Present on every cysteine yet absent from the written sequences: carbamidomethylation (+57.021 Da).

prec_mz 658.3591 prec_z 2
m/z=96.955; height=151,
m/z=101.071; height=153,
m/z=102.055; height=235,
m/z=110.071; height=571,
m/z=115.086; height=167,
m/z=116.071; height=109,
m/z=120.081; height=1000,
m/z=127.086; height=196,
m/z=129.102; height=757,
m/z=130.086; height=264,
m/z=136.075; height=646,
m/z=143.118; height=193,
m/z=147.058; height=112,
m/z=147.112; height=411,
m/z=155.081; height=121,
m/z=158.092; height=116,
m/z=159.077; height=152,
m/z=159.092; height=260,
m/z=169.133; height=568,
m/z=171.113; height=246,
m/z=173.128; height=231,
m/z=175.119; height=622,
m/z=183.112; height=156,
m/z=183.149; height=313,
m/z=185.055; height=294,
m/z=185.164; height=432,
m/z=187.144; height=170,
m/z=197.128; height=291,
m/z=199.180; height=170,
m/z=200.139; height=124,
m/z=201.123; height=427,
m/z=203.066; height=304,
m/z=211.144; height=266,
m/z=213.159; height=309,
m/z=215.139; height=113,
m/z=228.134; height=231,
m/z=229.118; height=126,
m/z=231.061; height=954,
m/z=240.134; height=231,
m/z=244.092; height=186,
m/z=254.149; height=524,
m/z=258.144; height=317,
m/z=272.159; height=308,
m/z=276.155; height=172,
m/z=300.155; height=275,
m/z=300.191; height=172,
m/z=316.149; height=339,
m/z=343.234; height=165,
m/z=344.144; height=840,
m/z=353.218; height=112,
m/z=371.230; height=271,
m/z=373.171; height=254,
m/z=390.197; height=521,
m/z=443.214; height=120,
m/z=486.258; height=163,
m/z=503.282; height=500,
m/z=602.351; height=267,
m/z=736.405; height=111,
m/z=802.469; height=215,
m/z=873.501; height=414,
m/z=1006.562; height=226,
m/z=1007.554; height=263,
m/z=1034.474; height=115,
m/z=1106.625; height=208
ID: DDLVASLVLNEK (confidence 99%)
Mods: none | Elemental formula: C57H98N14O21 | Monoisotopic mass: 1314.7031 Da | Cleavages seen: 9 of 11 | Measured neutral mass: 1314.704 Da | Stretches of unproven order: S6-L7
Annotation: imm E = 102.06, y1-H2O = 129.10, y1-NH3 = 130.09, y1 = 147.11, a2 = 203.07, b2 = 231.06, internal ASL-H2O = 254.15, y2-H2O = 258.14, internal ASL = 272.16, y2 = 276.16, internal SLV = 300.19, a3 = 316.15, b3 = 344.14, internal LVAS = 371.23, y3-NH3 = 373.17, y3 = 390.20, b4 = 443.21, y4-NH3 = 486.26, y4 = 503.28, y5 = 602.35, y7 = 802.47, y8 = 873.50

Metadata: The proteins underwent trypsin digestion. The method of fragmentation was HCD.